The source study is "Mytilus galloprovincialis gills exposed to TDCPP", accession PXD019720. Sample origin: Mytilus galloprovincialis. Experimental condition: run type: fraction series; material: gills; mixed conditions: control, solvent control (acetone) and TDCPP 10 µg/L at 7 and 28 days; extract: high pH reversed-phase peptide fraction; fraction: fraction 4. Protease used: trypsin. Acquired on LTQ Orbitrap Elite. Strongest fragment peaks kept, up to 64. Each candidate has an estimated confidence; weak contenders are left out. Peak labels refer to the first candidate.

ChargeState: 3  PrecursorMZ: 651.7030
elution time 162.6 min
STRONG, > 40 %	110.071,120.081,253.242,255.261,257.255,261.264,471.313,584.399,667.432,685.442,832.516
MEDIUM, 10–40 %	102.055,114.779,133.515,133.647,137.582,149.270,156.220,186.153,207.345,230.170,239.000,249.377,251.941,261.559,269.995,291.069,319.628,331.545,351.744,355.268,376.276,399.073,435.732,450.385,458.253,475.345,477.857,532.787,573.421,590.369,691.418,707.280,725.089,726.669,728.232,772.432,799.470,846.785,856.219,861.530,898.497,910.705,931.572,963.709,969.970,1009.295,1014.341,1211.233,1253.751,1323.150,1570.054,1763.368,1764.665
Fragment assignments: {"y1": 376.276, "y2": 475.345, "y3": 590.369, "y4": 691.418, "b3": 471.313, "b4": 584.399, "b5": 685.442, "b6": 832.516, "b7": 931.572, "b5-H2O": 667.432, "imm. E": 102.055, "imm. F": 120.081, "cleaved tag": 230.170}
Candidate: [+229.1629]-GLAITFVSDETDVK[+229.1629] (high, 99%)
Modified residues: a TMT 6/10/11-plex tag on the N-terminus and a TMT 6/10/11-plex tag on K14 | Elemental formula: C82[13C]8H147N17[15N]2O28 | Intensity explained: 32% | Bonds covered: 9 of 13 | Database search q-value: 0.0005 | Protein's organism: Mytilus galloprovincialis